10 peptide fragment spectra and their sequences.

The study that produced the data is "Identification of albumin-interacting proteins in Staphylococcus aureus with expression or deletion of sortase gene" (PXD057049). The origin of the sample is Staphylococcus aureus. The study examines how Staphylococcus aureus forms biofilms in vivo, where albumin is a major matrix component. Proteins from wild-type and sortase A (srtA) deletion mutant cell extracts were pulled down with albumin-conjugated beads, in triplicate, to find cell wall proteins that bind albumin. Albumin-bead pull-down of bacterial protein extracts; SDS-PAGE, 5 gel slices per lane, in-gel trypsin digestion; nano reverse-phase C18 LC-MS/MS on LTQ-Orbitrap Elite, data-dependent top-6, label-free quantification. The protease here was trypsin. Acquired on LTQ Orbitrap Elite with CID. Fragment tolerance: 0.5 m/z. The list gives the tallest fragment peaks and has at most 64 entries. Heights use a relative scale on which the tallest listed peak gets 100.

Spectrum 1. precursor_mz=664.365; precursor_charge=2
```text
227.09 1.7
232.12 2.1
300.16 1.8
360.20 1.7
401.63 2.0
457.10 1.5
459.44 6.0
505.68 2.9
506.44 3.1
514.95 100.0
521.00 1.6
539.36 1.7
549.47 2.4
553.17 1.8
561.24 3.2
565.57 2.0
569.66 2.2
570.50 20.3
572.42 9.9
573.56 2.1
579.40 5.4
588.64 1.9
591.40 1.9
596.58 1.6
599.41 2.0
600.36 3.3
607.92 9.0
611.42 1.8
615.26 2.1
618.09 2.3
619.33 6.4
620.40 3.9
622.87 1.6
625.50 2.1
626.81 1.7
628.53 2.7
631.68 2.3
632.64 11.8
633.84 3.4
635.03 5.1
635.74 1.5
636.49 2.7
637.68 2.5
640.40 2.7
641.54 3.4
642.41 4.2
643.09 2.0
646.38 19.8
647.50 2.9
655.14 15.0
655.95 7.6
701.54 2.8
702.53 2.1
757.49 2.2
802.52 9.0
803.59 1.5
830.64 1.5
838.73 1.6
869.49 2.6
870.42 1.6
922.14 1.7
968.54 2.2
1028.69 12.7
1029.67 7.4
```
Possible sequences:
#1 LGEPETEIVKGR [confident]
Assigned peaks:
232.12 y2
459.44 y4
514.95 y9²⁺
570.50 y10-H2O²⁺
572.42 y5
573.56 y5 M+1
579.40 y10²⁺
607.92 y11²⁺
655.14 parent-H2O²⁺
701.54 y6
802.52 y7
803.59 y7 M+1
869.49 b8
870.42 b8 M+1
968.54 b9
1028.69 y9
1029.67 y9 M+1

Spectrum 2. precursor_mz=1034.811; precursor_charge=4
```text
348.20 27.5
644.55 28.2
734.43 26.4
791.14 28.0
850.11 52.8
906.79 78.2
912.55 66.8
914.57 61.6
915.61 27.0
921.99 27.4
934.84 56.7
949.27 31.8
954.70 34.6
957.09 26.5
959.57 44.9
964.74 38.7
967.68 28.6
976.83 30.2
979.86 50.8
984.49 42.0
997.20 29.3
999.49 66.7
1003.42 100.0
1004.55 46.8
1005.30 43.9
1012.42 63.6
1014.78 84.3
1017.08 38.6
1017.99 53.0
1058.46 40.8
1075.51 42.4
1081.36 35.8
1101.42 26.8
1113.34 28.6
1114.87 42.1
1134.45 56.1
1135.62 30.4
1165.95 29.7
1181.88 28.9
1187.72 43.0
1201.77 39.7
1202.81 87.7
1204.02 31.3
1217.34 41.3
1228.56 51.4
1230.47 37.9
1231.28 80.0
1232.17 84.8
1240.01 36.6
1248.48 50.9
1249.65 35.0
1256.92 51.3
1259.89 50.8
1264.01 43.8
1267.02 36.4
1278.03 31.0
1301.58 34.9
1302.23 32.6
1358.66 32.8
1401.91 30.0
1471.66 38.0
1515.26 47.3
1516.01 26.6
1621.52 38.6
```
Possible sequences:
#1 AYLVDTAKPTPTPTPKPSTPTTNNKLTVSSLNGVAQINAK [fairly confident]
Assigned peaks:
348.20 b3
644.55 y6
734.43 b7
914.57 y9
915.61 y9 M+1
921.99 y27-H2O³⁺
959.57 b9
1113.34 b32³⁺
1114.87 y11
1181.88 b23-H2O²⁺
1201.77 y12
1228.56 y24²⁺
1264.01 y37³⁺
1401.91 y14

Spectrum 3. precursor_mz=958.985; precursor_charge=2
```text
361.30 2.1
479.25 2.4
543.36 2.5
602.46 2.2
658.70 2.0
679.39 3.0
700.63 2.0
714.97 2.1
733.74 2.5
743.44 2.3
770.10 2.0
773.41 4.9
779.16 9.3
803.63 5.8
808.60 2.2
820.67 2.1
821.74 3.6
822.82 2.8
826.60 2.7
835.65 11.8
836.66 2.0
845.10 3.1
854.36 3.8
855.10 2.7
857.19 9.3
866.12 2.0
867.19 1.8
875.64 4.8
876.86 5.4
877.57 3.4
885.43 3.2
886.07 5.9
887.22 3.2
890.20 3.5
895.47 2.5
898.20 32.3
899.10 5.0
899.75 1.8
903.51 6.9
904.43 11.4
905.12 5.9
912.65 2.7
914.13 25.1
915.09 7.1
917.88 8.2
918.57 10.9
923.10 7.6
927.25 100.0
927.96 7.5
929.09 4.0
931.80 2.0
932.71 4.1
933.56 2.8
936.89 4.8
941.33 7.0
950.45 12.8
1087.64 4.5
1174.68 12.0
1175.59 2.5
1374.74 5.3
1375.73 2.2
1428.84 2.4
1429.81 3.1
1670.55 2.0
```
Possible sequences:
#1 M[Oxidation]GPAGLAESHPHNIQITK [confident]
Assigned peaks:
361.30 y3
543.36 b6
602.46 y5
743.44 b8
779.16 b15²⁺
808.60 y15²⁺
835.65 b16²⁺ or y7-H2O
857.19 y16²⁺
1087.64 y9
1174.68 y10
1175.59 y10 M+1
1374.74 y12
1375.73 y12 M+1
1428.84 b14

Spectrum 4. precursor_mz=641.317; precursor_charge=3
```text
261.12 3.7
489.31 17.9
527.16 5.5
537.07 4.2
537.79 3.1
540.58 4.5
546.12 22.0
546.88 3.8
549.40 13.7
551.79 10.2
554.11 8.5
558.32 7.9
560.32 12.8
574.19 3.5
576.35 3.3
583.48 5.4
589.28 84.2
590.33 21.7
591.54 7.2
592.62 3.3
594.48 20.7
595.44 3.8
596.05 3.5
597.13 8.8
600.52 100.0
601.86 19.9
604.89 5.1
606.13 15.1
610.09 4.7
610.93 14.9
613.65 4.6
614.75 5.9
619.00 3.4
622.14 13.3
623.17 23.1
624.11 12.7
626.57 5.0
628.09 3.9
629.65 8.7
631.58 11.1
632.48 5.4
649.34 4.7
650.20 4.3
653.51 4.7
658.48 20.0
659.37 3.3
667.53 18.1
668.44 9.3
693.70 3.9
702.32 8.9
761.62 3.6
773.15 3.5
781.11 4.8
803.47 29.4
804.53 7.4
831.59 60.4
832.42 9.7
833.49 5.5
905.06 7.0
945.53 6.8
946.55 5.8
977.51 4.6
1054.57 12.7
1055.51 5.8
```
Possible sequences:
#1 EMTLPELIEWGFNNTK [fairly confident]
Assigned peaks:
261.12 b2
489.31 y8-H2O²⁺
622.14 b10²⁺
623.17 y5
831.59 y14²⁺

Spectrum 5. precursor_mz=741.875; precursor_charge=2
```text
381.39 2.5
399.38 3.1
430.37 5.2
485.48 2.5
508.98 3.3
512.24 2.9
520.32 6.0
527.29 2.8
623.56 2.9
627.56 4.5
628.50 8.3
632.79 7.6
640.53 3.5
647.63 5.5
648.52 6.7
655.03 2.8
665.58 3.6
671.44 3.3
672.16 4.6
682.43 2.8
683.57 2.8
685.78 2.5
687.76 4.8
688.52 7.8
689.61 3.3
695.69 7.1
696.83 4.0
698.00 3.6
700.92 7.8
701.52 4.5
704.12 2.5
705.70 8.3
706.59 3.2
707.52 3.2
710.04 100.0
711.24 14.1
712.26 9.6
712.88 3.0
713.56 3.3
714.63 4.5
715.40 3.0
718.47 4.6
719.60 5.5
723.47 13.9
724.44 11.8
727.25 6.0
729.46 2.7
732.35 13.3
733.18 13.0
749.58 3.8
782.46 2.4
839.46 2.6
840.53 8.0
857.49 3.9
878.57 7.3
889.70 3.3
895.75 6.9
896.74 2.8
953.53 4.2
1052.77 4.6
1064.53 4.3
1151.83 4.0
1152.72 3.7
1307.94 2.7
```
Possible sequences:
#1 AM[Oxidation]ISWETKTPFR [fairly confident]
Assigned peaks:
520.32 y4
648.52 y5
749.58 y6
878.57 y7

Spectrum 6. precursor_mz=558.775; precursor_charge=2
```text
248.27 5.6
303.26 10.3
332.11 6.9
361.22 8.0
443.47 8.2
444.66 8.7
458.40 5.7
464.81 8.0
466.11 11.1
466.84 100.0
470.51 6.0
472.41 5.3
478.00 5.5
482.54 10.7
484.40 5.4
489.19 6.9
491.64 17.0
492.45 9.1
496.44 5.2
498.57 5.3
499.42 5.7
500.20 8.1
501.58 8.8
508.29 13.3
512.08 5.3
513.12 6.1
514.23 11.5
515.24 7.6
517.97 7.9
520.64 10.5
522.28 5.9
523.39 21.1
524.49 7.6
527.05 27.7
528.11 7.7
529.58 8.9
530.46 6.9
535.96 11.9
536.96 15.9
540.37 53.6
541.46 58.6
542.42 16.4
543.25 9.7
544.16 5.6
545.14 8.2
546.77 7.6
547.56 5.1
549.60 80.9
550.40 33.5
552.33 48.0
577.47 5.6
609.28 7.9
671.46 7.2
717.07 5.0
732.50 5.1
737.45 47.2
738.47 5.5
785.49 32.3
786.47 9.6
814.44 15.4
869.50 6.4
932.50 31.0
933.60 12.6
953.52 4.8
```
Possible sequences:
#1 ALM[Oxidation]NYM[Oxidation]ITK [confident]
Assigned peaks:
248.27 y2
332.11 b3
361.22 y3
466.84 y7²⁺
508.29 y4
523.39 y8²⁺
549.60 parent-H2O²⁺
609.28 b5
671.46 y5
785.49 y6
786.47 y6 M+1
869.50 b7
932.50 y7
933.60 y7 M+1
953.52 b8-NH3

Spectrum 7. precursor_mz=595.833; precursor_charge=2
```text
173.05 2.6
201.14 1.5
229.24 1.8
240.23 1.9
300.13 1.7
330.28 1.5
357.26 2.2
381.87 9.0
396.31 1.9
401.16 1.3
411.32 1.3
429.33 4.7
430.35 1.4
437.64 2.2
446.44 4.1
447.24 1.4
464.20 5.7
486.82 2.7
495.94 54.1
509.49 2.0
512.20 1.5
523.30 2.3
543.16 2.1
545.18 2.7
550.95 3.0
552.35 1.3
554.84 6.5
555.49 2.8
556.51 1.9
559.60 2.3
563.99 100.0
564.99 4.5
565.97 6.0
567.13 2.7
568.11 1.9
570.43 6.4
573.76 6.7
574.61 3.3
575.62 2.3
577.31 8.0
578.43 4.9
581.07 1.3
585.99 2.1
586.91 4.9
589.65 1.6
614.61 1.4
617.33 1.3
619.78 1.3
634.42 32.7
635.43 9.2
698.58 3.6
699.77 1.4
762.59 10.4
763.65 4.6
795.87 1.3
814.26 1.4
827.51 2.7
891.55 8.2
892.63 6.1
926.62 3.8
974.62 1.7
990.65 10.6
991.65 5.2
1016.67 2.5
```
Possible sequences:
#1 TVVEKGIM[Oxidation]AAR [confident]
Assigned peaks:
381.87 y7²⁺
429.33 b4
430.35 b4 M+1
464.20 y4
495.94 y9²⁺
577.31 y5
586.91 parent-H2O²⁺
634.42 y6
635.43 y6 M+1
762.59 y7
763.65 y7 M+1
891.55 y8
892.63 y8 M+1
990.65 y9
991.65 y9 M+1
1016.67 b10

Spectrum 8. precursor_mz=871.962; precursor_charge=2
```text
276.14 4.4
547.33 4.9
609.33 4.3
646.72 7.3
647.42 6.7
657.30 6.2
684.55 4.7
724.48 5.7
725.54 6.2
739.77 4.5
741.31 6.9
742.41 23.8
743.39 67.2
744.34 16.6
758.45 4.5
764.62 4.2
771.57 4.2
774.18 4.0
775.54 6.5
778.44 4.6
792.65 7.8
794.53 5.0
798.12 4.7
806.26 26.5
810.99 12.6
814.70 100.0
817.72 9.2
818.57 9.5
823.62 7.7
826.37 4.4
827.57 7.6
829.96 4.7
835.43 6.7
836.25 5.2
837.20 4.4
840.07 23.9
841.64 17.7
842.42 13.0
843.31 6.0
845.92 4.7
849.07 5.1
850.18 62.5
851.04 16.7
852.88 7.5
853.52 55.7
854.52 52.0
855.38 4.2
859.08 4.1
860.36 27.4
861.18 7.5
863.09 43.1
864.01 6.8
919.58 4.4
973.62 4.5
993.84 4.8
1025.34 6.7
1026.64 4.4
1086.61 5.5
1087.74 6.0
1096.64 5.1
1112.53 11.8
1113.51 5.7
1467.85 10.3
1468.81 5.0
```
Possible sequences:
#1 DRQQEIVVKGANETR [fairly confident]
Assigned peaks:
276.14 y2
647.42 y6
657.30 b5
742.41 a6
758.45 y7-NH3
775.54 y7
814.70 y14²⁺
863.09 parent-H2O²⁺
973.62 y9
1086.61 y10
1096.64 b9
1467.85 b13
1468.81 b13 M+1

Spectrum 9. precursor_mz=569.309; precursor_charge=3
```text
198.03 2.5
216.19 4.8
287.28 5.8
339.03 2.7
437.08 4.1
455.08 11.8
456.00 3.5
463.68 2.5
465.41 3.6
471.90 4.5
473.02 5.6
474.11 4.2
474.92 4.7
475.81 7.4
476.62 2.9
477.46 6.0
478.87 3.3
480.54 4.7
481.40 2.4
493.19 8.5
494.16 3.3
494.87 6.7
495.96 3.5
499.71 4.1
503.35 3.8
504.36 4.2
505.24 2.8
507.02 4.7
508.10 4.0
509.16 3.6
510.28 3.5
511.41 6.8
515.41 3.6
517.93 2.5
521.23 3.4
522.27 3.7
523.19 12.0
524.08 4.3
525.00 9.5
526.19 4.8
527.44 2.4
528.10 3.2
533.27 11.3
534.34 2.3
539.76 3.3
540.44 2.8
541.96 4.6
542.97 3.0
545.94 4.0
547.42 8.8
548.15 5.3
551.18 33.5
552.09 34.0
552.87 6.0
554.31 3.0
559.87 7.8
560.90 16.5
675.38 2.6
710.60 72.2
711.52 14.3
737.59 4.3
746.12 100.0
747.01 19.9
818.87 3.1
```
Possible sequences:
#1 SKAPTFEEALKESLR [fairly confident]
Assigned peaks:
216.19 b2
287.28 b3
504.36 y4
710.60 y12²⁺
746.12 y13²⁺

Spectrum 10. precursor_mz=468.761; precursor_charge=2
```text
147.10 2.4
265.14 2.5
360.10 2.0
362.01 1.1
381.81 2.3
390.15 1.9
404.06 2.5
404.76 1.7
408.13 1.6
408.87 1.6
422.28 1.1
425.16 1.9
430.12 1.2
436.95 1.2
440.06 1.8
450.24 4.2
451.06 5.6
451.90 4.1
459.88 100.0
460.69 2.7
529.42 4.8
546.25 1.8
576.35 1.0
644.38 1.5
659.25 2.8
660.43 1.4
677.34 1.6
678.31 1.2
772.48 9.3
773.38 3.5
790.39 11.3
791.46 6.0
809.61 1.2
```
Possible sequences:
#1 EYDRLIK [confident]
Assigned peaks:
147.10 y1
459.88 parent-H2O²⁺
529.42 y4
659.25 b5-H2O
660.43 b5-H2O M+1
677.34 b5
772.48 b6-H2O
790.39 b6
791.46 b6 M+1